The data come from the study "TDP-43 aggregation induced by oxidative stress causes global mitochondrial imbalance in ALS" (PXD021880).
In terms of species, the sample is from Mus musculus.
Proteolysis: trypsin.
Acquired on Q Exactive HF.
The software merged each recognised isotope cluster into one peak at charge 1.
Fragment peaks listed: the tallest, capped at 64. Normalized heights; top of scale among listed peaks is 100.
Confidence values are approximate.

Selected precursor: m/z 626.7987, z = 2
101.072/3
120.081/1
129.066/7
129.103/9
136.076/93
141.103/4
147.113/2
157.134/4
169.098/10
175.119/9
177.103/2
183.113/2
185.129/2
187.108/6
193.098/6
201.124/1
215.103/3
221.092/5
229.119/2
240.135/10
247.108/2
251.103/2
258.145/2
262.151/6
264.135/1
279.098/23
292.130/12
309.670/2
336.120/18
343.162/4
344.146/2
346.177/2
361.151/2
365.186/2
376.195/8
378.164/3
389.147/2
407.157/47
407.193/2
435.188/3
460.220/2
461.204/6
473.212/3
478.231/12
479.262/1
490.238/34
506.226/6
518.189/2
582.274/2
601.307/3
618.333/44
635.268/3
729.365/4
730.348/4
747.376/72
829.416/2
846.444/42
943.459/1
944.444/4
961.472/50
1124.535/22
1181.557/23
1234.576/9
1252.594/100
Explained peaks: 175.119 (y1 +R), 262.151 (y2 +S), 376.195 (y3 +N), 490.238 (y4 +N), 618.333 (y5 +K), 309.670 (y5^2+), 747.376 (y6 +E), 846.444 (y7 +V), 961.472 (y8 +D), 1124.535 (y9 +Y), 1181.557 (y10 +G), 129.066 (b2 +AG), 292.130 (b3 +Y), 407.157 (b4 +D), 506.226 (b5 +V), 635.268 (b6 +E), 473.212 (y4-NH3), 601.307 (y5-NH3), 729.365 (y6-H2O), 730.348 (y6-NH3), 365.186 (y6-H2O^2+), 829.416 (y7-NH3), 943.459 (y8-H2O), 944.444 (y8-NH3), 582.274 (y10-H2O^2+), 389.147 (b4-H2O), 101.072 (a2), 264.135 (a3), 478.231 (a5), 1252.594 (precursor), 187.108 (int(DV-CO)), 193.098 (int(GY-CO)), 201.124 (int(VE-CO)), 215.103 (int(DV)), 221.092 (int(GY)), 229.119 (int(VE)), 240.135 (int(EK-H2O)), 251.103 (int(YD-CO)), 258.145 (int(EK)), 279.098 (int(YD)), 336.120 (int(GYD)), 344.146 (int(DVE)), 378.164 (int(YDV)), 435.188 (int(GYDV)), 136.076 (Imm-Y)
Putative peptide: AGYDVEKNNSR (prob. 0.99)
Modifications: none
Elemental formula: C51H81N17O20
Monoisotopic mass: 1251.5844 Da
Error: -1.2 ppm
Cleavages seen: 10 of 10
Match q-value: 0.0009
Cleavage: one end was not made by the enzyme